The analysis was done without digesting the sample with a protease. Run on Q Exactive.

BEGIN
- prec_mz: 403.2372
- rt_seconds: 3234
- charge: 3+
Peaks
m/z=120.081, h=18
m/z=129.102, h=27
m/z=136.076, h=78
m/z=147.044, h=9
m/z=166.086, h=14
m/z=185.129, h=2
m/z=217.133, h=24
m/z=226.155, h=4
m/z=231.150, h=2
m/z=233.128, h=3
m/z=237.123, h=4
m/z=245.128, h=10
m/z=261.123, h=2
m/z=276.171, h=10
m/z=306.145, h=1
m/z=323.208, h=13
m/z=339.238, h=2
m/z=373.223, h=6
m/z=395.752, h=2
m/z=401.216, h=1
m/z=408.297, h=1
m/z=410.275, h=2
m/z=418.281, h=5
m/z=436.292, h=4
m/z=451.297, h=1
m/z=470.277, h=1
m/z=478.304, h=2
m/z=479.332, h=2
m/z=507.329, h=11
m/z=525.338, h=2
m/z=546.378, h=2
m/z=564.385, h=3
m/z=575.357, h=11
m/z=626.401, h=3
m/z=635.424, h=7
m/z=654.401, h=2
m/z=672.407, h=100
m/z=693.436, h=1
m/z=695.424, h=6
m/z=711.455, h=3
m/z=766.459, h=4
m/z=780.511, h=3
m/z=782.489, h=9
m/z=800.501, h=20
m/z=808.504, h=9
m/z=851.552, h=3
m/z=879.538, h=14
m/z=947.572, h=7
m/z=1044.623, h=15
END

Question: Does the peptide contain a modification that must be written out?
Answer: Modifications to report: none.

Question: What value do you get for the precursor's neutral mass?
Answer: Using (m/z − 1.00728) × 3, the mass is 1206.690 Da.

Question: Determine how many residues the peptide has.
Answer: The peptide has 10 residues.

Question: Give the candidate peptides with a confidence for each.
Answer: YPFKPPKIAF
Confidence: secure
Runners-up: -

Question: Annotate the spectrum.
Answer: imm. F at 120.081, imm. Y at 136.076, y1 at 166.086, internal-IA at 185.129, internal-PF-CO at 217.133, internal-KP at 226.155, a2 at 233.128, y2 at 237.123, internal-PF at 245.128, b2 at 261.123, internal-FK at 276.171, internal-KPP at 323.208, internal-PKI at 339.238, internal-PFK at 373.223, internal-PKIA at 410.275, internal-PPKI at 436.292, internal-PFKP at 470.277, y4 at 478.304, internal-PPKIA at 507.329, y5 at 575.357, y6 at 672.407, internal-PFKPPK at 695.424, y7 at 800.501, y8 at 947.572, y9 at 1044.623

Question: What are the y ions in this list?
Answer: y1, y2, y4, y5, y6, y7, y8 and y9.

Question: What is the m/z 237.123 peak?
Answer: m/z 237.123: y2, the last 2 residues (AF), charge 1+.